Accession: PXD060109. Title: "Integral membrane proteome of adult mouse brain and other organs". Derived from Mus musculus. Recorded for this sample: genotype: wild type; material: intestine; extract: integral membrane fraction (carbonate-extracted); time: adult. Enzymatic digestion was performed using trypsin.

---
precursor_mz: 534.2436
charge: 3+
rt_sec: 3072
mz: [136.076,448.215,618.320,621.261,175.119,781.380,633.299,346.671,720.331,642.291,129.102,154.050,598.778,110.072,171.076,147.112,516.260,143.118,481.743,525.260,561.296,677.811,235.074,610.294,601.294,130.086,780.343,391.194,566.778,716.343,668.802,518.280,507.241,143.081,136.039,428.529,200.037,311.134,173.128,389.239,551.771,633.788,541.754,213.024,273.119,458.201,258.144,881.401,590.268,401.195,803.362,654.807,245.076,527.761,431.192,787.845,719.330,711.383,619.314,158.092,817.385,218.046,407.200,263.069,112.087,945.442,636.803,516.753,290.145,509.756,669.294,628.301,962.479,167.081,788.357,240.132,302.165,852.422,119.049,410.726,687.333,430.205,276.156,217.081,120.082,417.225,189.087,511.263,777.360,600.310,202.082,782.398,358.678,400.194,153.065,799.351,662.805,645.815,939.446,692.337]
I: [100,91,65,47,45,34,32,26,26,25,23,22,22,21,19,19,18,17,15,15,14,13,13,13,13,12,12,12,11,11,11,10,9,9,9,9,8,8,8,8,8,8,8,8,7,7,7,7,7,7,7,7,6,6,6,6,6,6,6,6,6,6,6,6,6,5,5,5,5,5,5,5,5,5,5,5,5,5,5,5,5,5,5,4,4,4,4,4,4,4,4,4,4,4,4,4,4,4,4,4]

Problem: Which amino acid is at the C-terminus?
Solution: Lysine (K).

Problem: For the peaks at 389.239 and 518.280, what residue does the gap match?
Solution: Observed difference: 129.041. Matching residue: glutamate (E). Residue mass: 129.043.

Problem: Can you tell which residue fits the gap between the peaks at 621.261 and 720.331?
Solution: The step is 99.070; valine (V) has residue mass 99.068 and matches it.

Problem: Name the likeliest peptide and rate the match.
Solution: YGREDVTM(+15.99)DEIEK [99%]

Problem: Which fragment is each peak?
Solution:
mz,ion
136.076,imm Y
621.261,b5
720.331,b6
129.102,y1-H2O
147.112,y1
130.086,y1-NH3
780.343,y6
716.343,y6-CH4SO
518.280,y4
311.134,b5++
389.239,y3
458.201,int. GRED
258.144,y2-H2O
881.401,y7
803.362,b7-H2O
719.330,y12++
112.087,imm R-NH3
687.333,y12-CH4SO++
276.156,y2
692.337,a6

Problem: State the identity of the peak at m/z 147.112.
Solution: Ion y1 is the peak at m/z 147.112: the last residue (K), charge 1+.

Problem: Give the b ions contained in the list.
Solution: b5 and b6.

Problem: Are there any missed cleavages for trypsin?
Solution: The enzyme failed to cut after R3, giving a count of 1.